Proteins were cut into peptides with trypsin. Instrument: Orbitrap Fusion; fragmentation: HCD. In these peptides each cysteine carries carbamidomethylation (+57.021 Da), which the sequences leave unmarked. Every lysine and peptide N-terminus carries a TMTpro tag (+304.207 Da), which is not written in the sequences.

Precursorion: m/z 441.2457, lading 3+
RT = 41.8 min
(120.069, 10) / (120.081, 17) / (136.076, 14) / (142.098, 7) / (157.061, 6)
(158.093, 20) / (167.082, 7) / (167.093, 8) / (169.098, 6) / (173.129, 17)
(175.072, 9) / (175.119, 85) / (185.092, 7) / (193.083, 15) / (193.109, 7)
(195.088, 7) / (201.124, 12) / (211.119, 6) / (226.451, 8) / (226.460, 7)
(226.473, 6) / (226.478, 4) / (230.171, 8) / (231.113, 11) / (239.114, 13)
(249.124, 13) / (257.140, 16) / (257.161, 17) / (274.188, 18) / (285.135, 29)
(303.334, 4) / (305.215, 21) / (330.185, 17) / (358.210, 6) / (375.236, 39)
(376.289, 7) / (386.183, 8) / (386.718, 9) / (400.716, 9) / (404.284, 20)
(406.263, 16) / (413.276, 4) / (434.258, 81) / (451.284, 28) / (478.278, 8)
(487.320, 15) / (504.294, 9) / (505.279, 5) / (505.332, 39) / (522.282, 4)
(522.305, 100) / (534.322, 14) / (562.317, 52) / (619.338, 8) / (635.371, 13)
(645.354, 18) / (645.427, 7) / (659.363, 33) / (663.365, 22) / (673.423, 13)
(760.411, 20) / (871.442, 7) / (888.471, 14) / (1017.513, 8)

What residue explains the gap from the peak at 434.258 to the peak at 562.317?
Between the peaks lies a gap of 128.059, matching glutamine (Q), for which the residue mass is 128.059.

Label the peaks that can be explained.
y1 175.12 | y2 274.19 | y3 375.24 | y4 522.31 | y5 659.36 | y5²⁺ 330.19 | y6 760.41 | y7 888.47 | b1 434.26 | b2 562.32 | b3 663.37 | b4²⁺ 400.72 | y1-NH3 158.09 | y2-NH3 257.16 | y3-NH3 358.21 | y4-H2O 504.29 | y4-NH3 505.28 | y7-NH3 871.44 | b3-H2O 645.35 | a1 406.26 | a2 534.32 | a3 635.37 | internal TV-CO 173.13 | internal TV 201.12 | internal TH-CO 211.12 | internal FT-H2O 231.11 | internal TH 239.11 | internal FT 249.12 | internal HF-CO 257.14 | internal HF 285.14 | internal THF 386.18 | F immonium 120.08 | intact tag 305.22

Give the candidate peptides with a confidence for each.
EQTHFTVR [0.99]

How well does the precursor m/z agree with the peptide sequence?
Error +3.2 ppm vs. calculated m/z 441.2443.

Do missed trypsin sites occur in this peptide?
Count: 0.

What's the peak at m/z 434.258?
m/z 434.258 corresponds to b1, i.e. the first residue (E), charge 1+.